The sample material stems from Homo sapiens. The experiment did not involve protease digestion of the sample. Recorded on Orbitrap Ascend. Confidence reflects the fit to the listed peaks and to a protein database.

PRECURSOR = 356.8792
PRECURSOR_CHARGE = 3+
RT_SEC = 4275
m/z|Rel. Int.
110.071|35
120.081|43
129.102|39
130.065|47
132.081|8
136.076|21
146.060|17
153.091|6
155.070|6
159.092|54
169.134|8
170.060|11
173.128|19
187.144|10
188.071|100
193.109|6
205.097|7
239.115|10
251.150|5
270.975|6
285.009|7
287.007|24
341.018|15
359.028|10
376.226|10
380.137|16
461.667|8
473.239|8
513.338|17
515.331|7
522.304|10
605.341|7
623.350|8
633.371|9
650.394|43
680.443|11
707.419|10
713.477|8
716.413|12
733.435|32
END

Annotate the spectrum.
y1 +W = 205.097; b5 = 513.338; b6 +H = 650.394; b7(2+) +T = 376.226; b6-NH3 = 633.371; b7-H2O = 733.435; imm(H) = 110.071; imm(W) = 159.092

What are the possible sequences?
KTVAIHTLW (confidence 0.99)